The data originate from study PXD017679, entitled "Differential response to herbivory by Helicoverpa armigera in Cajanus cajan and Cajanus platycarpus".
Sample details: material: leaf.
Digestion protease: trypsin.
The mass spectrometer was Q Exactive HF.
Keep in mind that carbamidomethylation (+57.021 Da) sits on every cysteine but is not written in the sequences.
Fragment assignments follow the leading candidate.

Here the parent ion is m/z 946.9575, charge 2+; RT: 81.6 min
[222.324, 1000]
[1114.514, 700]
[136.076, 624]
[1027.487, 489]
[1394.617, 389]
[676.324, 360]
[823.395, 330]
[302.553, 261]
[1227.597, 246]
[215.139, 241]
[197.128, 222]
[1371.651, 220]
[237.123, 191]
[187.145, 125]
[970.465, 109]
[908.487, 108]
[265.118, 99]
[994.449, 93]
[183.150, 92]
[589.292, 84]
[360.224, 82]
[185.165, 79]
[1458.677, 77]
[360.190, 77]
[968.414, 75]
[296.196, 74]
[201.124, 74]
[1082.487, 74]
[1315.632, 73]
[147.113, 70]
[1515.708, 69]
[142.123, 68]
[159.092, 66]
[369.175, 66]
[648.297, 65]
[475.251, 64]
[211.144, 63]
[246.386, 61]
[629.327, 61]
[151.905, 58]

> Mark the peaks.
147.113 is y1 | 360.224 is y3 | 475.251 is y4 | 589.292 is y5 | 676.324 is y6 | 823.395 is y7 | 970.465 is y8 | 1027.487 is y9 | 1114.514 is y10 | 1227.597 is y11 | 1371.651 is y13 | 1458.677 is y14 | 1515.708 is y15 | 215.139 is b2 | 197.128 is b2-H2O | 360.190 is b3-H2O | 648.297 is b7-H2O | 187.145 is a2 | 201.124 is internal SI | 237.123 is internal TY-CO | 265.118 is internal TY | 136.076 is imm. Y

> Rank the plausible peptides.
ITYGSGSISGFFSNDNVK, 99%

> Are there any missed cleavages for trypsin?
Missed sites: 0.

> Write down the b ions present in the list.
b2.

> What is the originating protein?
Aspartic proteinase (KK1_038676, A0A151RBZ6), residues 145 to 162.

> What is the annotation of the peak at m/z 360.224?
What appears at m/z 360.224 is y3, namely the last 3 residues (NVK), charge 1+.